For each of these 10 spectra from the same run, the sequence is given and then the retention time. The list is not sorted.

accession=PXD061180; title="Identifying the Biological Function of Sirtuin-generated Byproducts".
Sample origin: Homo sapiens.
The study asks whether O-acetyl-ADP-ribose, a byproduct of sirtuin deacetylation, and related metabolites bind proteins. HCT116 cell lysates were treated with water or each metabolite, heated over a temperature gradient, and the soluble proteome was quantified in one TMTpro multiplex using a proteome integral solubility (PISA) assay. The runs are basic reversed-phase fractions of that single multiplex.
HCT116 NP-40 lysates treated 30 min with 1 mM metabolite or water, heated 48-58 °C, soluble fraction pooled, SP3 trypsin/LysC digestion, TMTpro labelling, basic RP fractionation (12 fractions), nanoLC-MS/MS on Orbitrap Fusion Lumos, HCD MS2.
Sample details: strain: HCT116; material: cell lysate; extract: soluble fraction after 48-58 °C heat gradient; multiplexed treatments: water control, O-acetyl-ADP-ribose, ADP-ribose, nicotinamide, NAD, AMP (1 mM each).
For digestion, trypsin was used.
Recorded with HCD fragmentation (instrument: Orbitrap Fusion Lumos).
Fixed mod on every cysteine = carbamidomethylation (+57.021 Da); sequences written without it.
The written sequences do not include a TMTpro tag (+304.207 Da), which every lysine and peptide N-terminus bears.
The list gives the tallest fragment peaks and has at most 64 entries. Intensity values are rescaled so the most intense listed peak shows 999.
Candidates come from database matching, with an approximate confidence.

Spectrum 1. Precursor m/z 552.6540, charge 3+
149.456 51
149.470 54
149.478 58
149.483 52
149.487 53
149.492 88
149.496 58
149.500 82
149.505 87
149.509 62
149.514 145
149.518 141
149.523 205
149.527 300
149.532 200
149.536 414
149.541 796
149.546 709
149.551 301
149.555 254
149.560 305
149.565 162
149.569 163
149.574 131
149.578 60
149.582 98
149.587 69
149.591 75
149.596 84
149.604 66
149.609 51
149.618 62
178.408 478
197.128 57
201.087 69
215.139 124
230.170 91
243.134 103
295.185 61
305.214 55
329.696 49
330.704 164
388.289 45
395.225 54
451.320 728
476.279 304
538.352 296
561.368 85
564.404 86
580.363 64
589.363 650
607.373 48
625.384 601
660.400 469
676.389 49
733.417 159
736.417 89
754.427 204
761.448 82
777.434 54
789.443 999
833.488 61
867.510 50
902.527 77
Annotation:
y1: 451.320
y2: 538.352
y3: 625.384
y4: 754.427
y5: 867.510
b2: 476.279
b3: 589.363
b4: 660.400
b5: 789.443
b6: 902.527
y3-H2O: 607.373
y4-H2O: 736.417
a3: 561.368
a5: 761.448
tag ion: 305.214
Peptide matches:
- GNLAELESSK	0.99
RT: 30.8 min

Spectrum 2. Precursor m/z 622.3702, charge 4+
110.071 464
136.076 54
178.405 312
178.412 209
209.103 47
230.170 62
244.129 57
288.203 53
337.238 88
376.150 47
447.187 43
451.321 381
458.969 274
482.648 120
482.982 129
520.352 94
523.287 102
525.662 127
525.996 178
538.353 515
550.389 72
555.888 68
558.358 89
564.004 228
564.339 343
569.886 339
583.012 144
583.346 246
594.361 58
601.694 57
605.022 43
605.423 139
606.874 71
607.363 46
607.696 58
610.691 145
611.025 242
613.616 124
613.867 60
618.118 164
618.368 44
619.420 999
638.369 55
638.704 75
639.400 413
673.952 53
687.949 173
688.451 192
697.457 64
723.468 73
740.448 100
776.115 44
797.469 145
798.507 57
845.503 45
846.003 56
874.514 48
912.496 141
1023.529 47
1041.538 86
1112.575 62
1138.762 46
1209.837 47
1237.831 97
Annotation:
y1: 451.321
y2: 538.353
y3: 639.400
y4: 740.448
y5: 797.469
y6: 912.496
y7: 1041.538
y8: 1112.575
b3++: 337.238
b7++: 520.352
b8: 1138.762
b8++: 569.886
b9: 1237.831
b9++: 619.420
b10++: 687.949
b10+++: 458.969
b11++: 723.468
b11+++: 482.648
b12+++: 525.662
b13++: 845.503
b13+++: 564.004
b14+++: 583.012
y7-H2O: 1023.529
a9: 1209.837
precursor-NH3++++: 618.118
HA internal: 209.103
immonium H: 110.071
b11+++ 13C: 482.982
b12+++ 13C: 525.996
b13+++ 13C: 564.339
b14+++ 13C: 583.346
precursor-NH3++++ 13C: 618.368
b10++ 13C: 688.451
b13++ 13C: 846.003
Peptide matches:
- VLRPGLVVVHAEDGTTSK	0.99
RT: 39.4 min

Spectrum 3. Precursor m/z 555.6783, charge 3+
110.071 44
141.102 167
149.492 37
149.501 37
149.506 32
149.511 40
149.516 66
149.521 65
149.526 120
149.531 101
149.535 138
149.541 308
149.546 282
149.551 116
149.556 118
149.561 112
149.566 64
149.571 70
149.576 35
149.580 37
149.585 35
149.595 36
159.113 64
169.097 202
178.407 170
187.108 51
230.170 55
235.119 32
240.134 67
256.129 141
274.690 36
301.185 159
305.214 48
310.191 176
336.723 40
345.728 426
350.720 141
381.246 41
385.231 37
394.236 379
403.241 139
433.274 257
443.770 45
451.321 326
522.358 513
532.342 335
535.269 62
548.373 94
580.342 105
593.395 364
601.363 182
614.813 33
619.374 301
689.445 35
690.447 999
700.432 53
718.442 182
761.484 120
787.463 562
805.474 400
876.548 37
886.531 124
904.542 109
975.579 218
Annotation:
y1: 451.321
y2: 522.358
y3: 593.395
y4: 690.447
y4++: 345.728
y5: 761.484
y5++: 381.246
b1: 433.274
b2: 532.342
b3: 619.374
b4: 718.442
b5: 805.474
b6: 904.542
b7: 975.579
b3-H2O: 601.363
b4-H2O: 700.432
b5-H2O: 787.463
b6-H2O: 886.531
a6: 876.548
AP-CO internal: 141.102
VS-CO internal: 159.113
AP internal: 169.097
VS internal: 187.108
APA internal: 240.134
tag ion: 305.214
Peptide matches:
- QVSVSVAPAAK	0.99
RT: 28.7 min

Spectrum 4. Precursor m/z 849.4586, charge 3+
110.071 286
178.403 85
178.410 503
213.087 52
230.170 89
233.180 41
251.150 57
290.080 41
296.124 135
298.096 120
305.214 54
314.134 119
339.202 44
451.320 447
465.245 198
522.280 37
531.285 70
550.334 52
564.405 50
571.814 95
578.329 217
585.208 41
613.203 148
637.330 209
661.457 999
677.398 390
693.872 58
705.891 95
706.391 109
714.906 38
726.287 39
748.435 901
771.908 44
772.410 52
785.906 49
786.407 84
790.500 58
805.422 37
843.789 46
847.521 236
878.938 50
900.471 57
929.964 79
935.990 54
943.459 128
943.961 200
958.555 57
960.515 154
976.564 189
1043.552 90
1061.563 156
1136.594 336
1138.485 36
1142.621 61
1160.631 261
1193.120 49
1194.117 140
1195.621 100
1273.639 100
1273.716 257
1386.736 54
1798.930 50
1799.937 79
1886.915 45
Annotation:
y1: 451.320
y2: 564.405
y3: 661.457
y4: 790.500
y5: 847.521
y6: 976.564
y7: 1136.594
y8++: 637.330
y9: 1386.736
y9++: 693.872
y13: 1798.930
b1: 465.245
b2: 578.329
b3: 677.398
b4: 748.435
b6: 960.515
b7: 1061.563
b8: 1160.631
b9: 1273.716
b10++: 705.891
b11++: 785.906
b13++: 878.938
b14++: 943.459
y6-H2O: 958.555
b7-H2O: 1043.552
b8-H2O: 1142.621
a2: 550.334
precursor-NH3+++: 843.789
PD internal: 213.087
IH internal: 251.150
CE internal: 290.080
PDT-H2O internal: 296.124
HC internal: 298.096
PDT internal: 314.134
immonium H: 110.071
tag ion: 305.214
b10++ 13C: 706.391
b11++ 13C: 786.407
b14++ 13C: 943.961
y13 13C: 1799.937
Peptide matches:
- CIVAPDTVIHCEGEPIK	0.99
RT: 48.4 min

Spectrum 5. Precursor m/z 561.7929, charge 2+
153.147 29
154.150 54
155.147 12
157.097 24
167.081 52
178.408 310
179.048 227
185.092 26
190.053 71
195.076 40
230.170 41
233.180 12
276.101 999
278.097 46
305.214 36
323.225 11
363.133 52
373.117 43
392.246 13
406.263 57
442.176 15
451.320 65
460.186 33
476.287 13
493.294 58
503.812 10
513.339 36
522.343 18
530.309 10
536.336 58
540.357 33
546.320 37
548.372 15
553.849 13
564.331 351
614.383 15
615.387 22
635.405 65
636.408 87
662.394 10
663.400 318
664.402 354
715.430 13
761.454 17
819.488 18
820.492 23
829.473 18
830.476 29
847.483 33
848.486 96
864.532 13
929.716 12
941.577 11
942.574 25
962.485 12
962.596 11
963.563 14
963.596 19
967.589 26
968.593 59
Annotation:
y1: 179.048
y2: 276.101
y3: 363.133
y4: 460.186
b1: 406.263
b2: 493.294
b3: 564.331
b4: 663.400
b6: 847.483
y4-H2O: 442.176
b3-H2O: 546.320
b6-H2O: 829.473
a3: 536.336
a4: 635.405
a6: 819.488
PS-CO internal: 157.097
PS-H2O internal: 167.081
PS internal: 185.092
tag ion: 305.214
Peptide matches:
- TSAVPSPC	0.99
RT: 15.5 min

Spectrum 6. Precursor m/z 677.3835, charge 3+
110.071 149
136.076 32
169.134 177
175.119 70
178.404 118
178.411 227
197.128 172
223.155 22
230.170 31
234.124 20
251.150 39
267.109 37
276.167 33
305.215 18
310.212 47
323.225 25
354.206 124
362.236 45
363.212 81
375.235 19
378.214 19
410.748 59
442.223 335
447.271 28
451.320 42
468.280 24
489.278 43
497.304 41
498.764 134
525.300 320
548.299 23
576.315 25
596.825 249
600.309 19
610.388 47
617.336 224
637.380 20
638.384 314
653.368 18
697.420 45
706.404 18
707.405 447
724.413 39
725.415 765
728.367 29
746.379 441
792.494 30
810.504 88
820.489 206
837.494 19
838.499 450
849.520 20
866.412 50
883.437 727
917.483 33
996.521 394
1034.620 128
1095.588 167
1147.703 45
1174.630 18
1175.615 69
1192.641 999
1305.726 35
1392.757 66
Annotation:
y1: 175.119
y2: 276.167
y3: 375.235
y4: 489.278
y5: 617.336
y6: 746.379
y7: 883.437
y7++: 442.223
y8: 996.521
y8++: 498.764
y9: 1095.588
y9++: 548.299
y10: 1192.641
y10++: 596.825
y11: 1305.726
y11++: 653.368
y12: 1392.757
b1: 362.236
b2: 525.300
b3: 638.384
b4: 725.415
b5: 838.499
b7: 1034.620
b8: 1147.703
b10++: 707.405
y5-NH3: 600.309
y6-H2O: 728.367
y7-NH3: 866.412
y10-H2O: 1174.630
y10-NH3: 1175.615
b5-H2O: 820.489
a2: 497.304
a3: 610.388
a4: 697.420
a5: 810.504
PV-CO internal: 169.134
PV internal: 197.128
IH-CO internal: 223.155
IH internal: 251.150
HE internal: 267.109
IPV internal: 310.212
PVIH internal: 447.271
PVIHE internal: 576.315
immonium H: 110.071
immonium Y: 136.076
tag ion: 305.215
Peptide matches:
- GYISIPVIHEQNVTR	0.99
RT: 49.1 min

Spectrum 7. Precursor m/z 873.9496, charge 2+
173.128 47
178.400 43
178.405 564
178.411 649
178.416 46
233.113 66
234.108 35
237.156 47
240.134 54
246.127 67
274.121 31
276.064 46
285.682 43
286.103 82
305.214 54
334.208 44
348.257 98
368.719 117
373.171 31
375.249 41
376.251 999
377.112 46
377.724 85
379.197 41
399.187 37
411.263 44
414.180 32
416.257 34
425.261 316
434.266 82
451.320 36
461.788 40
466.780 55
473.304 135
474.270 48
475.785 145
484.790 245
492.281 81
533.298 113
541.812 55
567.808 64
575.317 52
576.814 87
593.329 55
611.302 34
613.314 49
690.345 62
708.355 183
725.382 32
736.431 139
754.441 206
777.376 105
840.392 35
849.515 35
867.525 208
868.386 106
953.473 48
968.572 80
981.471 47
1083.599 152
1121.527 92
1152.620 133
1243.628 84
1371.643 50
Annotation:
y2: 233.113
y13: 1371.643
b1: 376.251
b2: 473.304
b5: 754.441
b6: 867.525
b7: 968.572
b8: 1083.599
b9: 1243.628
y4-H2O: 373.171
b5-H2O: 736.431
b6-H2O: 849.515
a1: 348.257
TDC internal: 377.112
PPPS internal: 379.197
PPPSL internal: 492.281
PPPSLT internal: 593.329
PPSLTD internal: 611.302
tag ion: 305.214
Peptide matches:
- APPPSLTDCIGTVD	0.99
RT: 49.8 min

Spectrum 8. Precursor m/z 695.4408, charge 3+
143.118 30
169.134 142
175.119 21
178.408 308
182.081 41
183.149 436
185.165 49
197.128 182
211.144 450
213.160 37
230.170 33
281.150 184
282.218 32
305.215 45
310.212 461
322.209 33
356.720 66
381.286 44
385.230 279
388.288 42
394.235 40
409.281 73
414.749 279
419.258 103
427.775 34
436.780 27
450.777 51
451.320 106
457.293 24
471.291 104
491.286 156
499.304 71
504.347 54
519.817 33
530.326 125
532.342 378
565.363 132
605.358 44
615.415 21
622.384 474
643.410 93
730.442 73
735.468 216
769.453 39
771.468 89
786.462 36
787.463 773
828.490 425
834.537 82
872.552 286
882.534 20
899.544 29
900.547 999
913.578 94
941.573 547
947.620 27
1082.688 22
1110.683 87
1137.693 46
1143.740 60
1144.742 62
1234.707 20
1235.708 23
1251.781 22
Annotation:
y1: 451.320
y2: 565.363
y3: 622.384
y4: 735.468
y5: 834.537
y6: 947.620
y8: 1143.740
b2: 530.326
b3: 643.410
b4: 771.468
b5: 828.490
b6: 941.573
b8: 1137.693
y3-NH3: 605.358
a3: 615.415
a6: 913.578
IPV internal: 310.212
PVLV internal: 409.281
tag ion: 305.215
y8 13C: 1144.742
Peptide matches:
- PQLQGIPVLVLGNK	0.99
RT: 84.3 min

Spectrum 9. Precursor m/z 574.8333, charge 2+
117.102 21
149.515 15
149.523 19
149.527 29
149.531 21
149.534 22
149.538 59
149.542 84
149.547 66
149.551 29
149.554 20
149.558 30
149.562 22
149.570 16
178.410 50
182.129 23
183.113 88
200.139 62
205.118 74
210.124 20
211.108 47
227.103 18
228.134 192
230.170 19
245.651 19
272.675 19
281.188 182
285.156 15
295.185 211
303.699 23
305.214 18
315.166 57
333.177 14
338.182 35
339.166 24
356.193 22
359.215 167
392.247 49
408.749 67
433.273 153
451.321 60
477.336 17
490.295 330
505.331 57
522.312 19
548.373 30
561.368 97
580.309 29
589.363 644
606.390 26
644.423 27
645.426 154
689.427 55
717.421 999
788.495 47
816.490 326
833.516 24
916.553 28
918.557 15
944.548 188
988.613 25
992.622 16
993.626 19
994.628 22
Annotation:
y2: 205.118
y3: 333.177
b1: 433.273
b2: 490.295
b3: 589.363
b4: 717.421
b5: 816.490
b6: 944.548
y3-H2O: 315.166
a3: 561.368
a4: 689.427
a5: 788.495
a6: 916.553
VQ-CO internal: 200.139
VQ internal: 228.134
GVQ internal: 285.156
QVQ internal: 356.193
tag ion: 305.214
Peptide matches:
- QGVQVQVS	0.99
RT: 17.5 min

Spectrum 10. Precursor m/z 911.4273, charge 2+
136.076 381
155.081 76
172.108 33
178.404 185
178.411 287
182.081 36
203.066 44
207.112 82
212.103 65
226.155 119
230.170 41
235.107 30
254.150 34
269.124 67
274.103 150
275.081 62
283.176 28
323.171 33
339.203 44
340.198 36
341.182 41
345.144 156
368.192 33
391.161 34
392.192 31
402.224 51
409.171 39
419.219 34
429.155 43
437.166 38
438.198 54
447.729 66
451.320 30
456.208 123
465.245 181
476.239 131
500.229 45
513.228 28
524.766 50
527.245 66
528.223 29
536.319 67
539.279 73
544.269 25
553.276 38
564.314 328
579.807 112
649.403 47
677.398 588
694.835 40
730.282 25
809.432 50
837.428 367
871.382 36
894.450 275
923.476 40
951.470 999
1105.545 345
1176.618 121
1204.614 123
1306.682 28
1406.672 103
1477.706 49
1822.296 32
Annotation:
y1: 182.081
y2: 345.144
y8: 871.382
b1: 465.245
b2: 564.314
b3: 677.398
b4: 837.428
b5: 894.450
b6: 951.470
b8: 1105.545
b9: 1204.614
b11: 1406.672
b12: 1477.706
a2: 536.319
a3: 649.403
a4: 809.432
a6: 923.476
a9: 1176.618
GP internal: 155.081
SD internal: 203.066
AY-CO internal: 207.112
GGP internal: 212.103
AY internal: 235.107
PGV internal: 254.150
GGPG internal: 269.124
SDA internal: 274.103
CGG internal: 275.081
PGVS internal: 341.182
SDAY internal: 437.166
PGVSD internal: 456.208
PGVSDA internal: 527.245
immonium Y: 136.076
Peptide matches:
- CVICGGPGVSDAYY	0.99
RT: 45.1 min